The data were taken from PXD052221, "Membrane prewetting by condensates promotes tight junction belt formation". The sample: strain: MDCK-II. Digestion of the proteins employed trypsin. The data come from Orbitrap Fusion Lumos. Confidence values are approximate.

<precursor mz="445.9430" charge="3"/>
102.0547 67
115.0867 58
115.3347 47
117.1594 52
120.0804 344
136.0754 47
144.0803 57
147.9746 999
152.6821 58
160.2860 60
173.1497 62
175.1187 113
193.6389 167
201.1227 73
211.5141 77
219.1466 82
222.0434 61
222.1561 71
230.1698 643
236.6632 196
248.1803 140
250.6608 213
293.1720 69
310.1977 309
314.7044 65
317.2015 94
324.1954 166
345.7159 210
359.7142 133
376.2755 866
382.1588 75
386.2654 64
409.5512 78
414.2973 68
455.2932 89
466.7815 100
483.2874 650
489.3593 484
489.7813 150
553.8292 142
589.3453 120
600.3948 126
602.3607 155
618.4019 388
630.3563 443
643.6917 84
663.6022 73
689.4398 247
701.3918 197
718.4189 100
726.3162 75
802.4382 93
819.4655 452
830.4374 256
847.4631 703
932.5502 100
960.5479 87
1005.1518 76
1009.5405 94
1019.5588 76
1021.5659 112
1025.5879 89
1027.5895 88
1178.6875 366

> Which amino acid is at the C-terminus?
Lysine [K].

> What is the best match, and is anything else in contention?
- [TMT6plex]-RNFAELK[TMT6plex] (99%)

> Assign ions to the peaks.
102.0547: imm E, 120.0804: imm F, 193.6389: b1++, 230.1698: intact tag, 250.6608: b2++, 324.1954: b3++, 359.7142: b4++, 376.2755: y1, 483.2874: b2-NH3, 489.3593: y2, 600.3948: y3-H2O, 618.4019: y3, 630.3563: b3-NH3, 689.4398: y4, 701.3918: b4-NH3, 718.4189: b4, 819.4655: a5, 830.4374: b5-NH3, 847.4631: b5, 932.5502: a6, 960.5479: b6

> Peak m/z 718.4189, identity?
It is b4 at m/z 718.4189: the first 4 residues (RNFA), charge 1+.